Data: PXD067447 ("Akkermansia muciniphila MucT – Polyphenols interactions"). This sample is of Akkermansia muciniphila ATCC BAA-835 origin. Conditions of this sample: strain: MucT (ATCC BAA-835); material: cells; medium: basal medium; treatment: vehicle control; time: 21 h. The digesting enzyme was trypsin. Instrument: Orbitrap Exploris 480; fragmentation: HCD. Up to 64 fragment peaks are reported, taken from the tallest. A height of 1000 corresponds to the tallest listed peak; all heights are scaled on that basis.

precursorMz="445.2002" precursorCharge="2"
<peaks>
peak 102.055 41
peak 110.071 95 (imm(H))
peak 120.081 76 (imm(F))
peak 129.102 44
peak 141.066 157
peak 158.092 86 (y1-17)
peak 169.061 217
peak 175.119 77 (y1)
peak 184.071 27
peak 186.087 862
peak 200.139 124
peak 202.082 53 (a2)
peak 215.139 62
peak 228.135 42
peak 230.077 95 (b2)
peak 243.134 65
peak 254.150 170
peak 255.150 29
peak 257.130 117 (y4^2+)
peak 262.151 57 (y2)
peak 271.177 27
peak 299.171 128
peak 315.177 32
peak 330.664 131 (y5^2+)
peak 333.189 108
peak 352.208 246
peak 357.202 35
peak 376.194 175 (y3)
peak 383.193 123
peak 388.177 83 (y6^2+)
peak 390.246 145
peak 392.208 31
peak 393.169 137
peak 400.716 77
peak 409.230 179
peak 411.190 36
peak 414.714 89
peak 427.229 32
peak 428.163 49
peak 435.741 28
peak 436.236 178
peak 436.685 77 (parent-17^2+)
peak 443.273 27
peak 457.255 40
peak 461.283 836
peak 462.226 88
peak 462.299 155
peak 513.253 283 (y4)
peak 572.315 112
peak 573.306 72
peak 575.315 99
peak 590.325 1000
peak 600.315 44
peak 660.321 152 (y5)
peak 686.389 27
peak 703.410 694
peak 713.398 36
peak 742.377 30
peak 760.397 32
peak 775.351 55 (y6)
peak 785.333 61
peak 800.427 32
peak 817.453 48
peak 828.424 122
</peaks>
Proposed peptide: NDFHNSR - very high, 99%
PTMs: none; Formula: C36H52N14O13; Theoretical neutral mass: 888.3838 Da; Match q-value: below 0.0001; Order not shown by the fragments: none